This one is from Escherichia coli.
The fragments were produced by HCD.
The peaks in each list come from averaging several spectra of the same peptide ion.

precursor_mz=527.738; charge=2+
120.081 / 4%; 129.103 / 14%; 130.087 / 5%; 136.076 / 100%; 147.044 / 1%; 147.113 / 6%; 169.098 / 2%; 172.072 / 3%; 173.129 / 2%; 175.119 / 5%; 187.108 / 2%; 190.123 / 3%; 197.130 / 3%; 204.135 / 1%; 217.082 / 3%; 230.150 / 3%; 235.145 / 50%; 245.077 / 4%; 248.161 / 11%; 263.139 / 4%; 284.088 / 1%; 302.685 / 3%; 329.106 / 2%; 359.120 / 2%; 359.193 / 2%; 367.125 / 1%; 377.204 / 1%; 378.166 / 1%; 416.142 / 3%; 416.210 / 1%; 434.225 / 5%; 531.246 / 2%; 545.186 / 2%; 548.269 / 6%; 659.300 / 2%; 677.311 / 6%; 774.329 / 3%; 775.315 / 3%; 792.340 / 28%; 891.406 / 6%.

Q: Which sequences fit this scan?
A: YVDENGETK
Reliability: secure

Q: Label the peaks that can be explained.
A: 129.103 is y1-H2O, 130.087 is y1-NH3, 136.076 is imm. Y, 147.113 is y1, 172.072 is internal NG, 217.082 is internal DE-CO, 230.150 is y2-H2O, 235.145 is a2, 245.077 is internal DE, 248.161 is y2, 263.139 is b2, 359.120 is internal DEN, 359.193 is y3-H2O, 377.204 is y3, 378.166 is b3, 416.142 is internal DENG, 416.210 is y4-H2O, 434.225 is y4, 531.246 is y5-NH3, 548.269 is y5, 659.300 is y6-H2O, 677.311 is y6, 774.329 is y7-H2O, 775.315 is y7-NH3, 792.340 is y7, 891.406 is y8